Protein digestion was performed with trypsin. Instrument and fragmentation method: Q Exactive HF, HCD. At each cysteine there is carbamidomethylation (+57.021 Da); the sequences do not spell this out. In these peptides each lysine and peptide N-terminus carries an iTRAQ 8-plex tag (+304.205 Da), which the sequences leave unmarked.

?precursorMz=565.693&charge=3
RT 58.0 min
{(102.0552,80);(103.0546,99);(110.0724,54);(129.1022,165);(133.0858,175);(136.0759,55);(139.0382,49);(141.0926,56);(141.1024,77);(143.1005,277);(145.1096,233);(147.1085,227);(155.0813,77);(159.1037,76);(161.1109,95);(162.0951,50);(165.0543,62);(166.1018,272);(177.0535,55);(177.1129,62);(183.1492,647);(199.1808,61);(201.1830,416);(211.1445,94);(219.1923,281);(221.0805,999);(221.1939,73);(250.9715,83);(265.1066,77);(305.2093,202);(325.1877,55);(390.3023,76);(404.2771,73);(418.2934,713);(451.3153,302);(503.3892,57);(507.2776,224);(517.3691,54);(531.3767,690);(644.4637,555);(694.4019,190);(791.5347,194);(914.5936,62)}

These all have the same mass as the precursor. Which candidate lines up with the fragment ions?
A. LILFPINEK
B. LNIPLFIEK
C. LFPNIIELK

LILFPINEK, candidate A. Compare the matched b and y ions: 6 for A, 2 for B and 2 for C.

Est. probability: 99%
Peak annotations:
451.3153	y1+
694.4019	y3+
418.2934	b1+
531.3767	b2+
644.4637	b3+
791.5347	b4+
390.3023	a1+
503.3892	a2+
325.1877	PIN internal
102.0552	immonium E
305.2093	tag ion